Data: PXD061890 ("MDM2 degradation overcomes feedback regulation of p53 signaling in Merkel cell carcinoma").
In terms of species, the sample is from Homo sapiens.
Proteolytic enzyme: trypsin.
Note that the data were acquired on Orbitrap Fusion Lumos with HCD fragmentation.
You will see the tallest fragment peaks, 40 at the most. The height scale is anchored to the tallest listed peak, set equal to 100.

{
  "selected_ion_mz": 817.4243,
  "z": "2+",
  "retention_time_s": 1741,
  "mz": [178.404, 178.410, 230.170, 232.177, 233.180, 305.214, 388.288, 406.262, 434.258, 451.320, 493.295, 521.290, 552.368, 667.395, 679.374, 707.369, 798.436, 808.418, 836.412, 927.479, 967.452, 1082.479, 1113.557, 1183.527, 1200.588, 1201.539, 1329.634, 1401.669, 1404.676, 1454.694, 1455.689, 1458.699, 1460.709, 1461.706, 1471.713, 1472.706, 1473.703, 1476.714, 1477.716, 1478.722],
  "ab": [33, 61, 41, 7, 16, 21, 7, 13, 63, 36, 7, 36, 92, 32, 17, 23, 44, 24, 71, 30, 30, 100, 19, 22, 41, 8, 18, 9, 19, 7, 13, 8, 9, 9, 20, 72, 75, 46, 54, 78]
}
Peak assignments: [(451.320, "y1"), (552.368, "y2"), (667.395, "y3"), (798.436, "y4"), (927.479, "y5"), (1113.557, "y6"), (1200.588, "y7"), (434.258, "b1"), (521.290, "b2"), (707.369, "b3"), (836.412, "b4"), (967.452, "b5"), (1082.479, "b6"), (1183.527, "b7"), (406.262, "a1"), (493.295, "a2"), (679.374, "a3"), (808.418, "p-H2O 2+"), (305.214, "whole tag")]
Peptide candidates:
1. [TMTpro]-ESWEMDTK[TMTpro] 99%
Modifications: a TMTpro tag on the N-terminus and a TMTpro tag on K8
Elemental formula: C59[13C]14H114N12[15N]4O23S
Error: +1.6 ppm
Explained intensity: 54%
Backbone bonds with an ion: 7 of 7
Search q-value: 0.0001
Taxon: Homo sapiens
Neutral mass: 1632.834 Da